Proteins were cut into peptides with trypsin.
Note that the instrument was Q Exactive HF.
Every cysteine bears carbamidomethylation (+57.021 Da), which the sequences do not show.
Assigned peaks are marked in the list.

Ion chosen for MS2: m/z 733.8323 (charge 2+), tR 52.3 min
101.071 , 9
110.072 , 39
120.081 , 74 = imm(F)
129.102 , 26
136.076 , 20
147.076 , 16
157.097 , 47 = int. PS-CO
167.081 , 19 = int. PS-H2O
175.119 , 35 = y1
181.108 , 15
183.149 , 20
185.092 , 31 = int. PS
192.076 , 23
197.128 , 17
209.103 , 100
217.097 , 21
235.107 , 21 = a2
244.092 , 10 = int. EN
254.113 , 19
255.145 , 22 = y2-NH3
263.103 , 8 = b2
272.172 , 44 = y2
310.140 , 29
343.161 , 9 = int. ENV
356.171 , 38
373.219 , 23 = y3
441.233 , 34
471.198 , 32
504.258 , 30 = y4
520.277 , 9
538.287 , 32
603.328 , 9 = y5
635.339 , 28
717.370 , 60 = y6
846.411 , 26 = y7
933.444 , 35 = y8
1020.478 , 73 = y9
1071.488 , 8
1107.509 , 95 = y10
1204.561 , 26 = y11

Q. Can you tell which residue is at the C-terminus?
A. Arginine, i.e. R.

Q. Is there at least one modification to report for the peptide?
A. None to report.

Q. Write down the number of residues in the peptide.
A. Length: 13 residues.

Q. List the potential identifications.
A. FDPSSSENVMTPR - 0.99

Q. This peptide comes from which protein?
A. Ubiquitin carboxyl-terminal hydrolase 6 (UBP6, P43593), residues 379 to 391.

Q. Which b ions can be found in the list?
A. b2.

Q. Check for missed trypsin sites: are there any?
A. None present.